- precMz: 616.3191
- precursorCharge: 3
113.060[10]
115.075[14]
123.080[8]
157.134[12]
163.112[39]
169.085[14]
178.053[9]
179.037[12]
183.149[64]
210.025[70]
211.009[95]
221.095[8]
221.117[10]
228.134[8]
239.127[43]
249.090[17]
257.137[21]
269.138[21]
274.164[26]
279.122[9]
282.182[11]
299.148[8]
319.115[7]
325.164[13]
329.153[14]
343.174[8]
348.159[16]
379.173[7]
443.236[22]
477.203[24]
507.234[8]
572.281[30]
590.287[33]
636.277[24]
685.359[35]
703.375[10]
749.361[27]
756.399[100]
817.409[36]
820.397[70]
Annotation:
379.173 → y3
507.234 → y4
636.277 → y5
749.361 → y6
820.397 → y7
249.090 → b2
348.159 → b3
477.203 → b4
590.287 → b5
703.375 → b6
817.409 → b7
443.236 → y4-CH4SO
756.399 → y7-CH4SO
572.281 → b5-H2O
685.359 → b6-H2O
221.095 → a2
282.182 → internal-PIA
ID: M[Oxidation]TVELINPIAIEQGM[Oxidation]R
Match probability: 0.99
Formula: C78H135N21O26S2
Precursor error: +1.4 ppm
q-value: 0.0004
Precursor neutral mass: 1845.935 Da

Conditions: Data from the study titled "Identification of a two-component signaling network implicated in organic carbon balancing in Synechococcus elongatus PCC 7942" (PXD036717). Species: Synechococcus elongatus PCC 7942 = FACHB-805. enzyme=trypsin. Instrument for these spectra: Q Exactive. The software merged each recognised isotope cluster into one peak at charge 1.